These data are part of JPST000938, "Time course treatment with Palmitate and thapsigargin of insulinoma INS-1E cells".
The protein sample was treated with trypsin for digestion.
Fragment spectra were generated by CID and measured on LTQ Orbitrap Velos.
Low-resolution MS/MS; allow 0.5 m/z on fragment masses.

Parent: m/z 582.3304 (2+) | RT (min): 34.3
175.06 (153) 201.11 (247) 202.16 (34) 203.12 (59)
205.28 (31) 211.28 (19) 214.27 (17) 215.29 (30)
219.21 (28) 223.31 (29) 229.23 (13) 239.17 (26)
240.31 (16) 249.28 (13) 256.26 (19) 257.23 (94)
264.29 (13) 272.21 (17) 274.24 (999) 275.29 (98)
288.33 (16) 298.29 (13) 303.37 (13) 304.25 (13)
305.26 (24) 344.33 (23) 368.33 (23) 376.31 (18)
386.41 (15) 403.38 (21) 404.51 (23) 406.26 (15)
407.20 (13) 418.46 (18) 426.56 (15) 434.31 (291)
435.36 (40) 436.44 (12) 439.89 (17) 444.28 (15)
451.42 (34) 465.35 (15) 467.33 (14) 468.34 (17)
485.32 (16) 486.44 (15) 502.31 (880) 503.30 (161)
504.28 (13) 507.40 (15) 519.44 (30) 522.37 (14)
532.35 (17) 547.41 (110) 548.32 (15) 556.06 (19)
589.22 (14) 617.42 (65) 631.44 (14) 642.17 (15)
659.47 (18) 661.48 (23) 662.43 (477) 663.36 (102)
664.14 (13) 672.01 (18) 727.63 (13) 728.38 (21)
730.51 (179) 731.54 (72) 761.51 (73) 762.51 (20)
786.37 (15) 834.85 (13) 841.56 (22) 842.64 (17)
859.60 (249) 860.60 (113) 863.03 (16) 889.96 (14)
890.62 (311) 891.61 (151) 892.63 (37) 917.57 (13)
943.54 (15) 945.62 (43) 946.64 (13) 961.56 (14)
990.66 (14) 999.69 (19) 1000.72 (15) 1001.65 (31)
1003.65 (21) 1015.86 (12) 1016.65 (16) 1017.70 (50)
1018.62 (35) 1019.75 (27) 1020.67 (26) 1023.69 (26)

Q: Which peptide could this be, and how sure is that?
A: [iTRAQ8plex]-EIDVEVR
Assignment confidence: 0.99

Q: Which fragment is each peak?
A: y1 (175.06) | y2 (274.24) | y3 (403.38) | y4 (502.31) | y5 (617.42) | y6 (730.51) | b1 (434.31) | b2 (547.41) | b3 (662.43) | b4 (761.51) | b5 (890.62) | y2-NH3 (257.23) | a2 (519.44) | b1 13C (435.36) | y4 13C (503.30) | b2 13C (548.32) | b3 13C (663.36) | y6 13C (731.54) | b4 13C (762.51) | b5 13C (891.61)